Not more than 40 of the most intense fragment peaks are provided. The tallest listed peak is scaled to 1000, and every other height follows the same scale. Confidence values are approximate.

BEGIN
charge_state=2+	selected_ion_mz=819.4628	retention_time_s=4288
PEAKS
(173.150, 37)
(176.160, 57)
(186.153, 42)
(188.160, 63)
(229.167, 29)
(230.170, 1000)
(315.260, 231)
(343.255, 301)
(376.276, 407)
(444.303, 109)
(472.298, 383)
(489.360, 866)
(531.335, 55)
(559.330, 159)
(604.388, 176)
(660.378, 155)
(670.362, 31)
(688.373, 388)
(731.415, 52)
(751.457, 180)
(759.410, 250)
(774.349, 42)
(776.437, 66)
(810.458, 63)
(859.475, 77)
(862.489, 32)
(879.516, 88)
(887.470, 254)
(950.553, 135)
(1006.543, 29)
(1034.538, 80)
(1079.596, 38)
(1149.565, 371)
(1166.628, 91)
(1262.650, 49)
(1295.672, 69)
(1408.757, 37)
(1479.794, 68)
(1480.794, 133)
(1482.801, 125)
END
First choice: (tmt)-LESEAQFDLK(tmt), 0.99
Modifications: a TMT 6/10/11-plex tag on the N-terminus and a TMT 6/10/11-plex tag on K10 | Chemical formula: C68[13C]8H122N14[15N]2O23 | Monoisotopic mass: 1636.9078 Da | Precursor mass error: +2.0 ppm | Share of listed intensity explained: 90% | Bond coverage: 9 of 9 | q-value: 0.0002 | Taxon: Drosophila melanogaster | Neutral mass: 1636.911 Da | Order taken from the database: none
Ions assigned: 230.17 is whole tag, 315.26 is a1+, 343.26 is b1+, 376.28 is y1+, 444.30 is a2+, 472.30 is b2+, 489.36 is y2+, 531.34 is a3+, 559.33 is b3+, 604.39 is y3+, 660.38 is a4+, 670.36 is b4-H2O+, 688.37 is b4+, 731.42 is a5+, 751.46 is y4+, 759.41 is b5+, 810.46 is precursor-H2O++, 859.48 is a6+, 862.49 is y5-NH3+, 879.52 is y5+, 887.47 is b6+, 950.55 is y6+, 1006.54 is a7+, 1034.54 is b7+, 1079.60 is y7+, 1149.57 is b8+, 1166.63 is y8+, 1262.65 is b9+, 1295.67 is y9+

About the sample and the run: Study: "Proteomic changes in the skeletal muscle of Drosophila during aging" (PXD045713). The biological source of the sample is Drosophila melanogaster. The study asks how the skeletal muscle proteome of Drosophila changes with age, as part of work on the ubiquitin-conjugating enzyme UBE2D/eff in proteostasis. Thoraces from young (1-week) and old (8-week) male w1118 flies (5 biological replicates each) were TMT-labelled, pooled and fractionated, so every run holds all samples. Recorded for this sample: run type: fraction series; strain: w1118; material: thorax (skeletal muscle), male; mixed conditions: age 1 week and 8 weeks; fraction: 11. enzyme=trypsin. Acquisition: HCD on Orbitrap Fusion.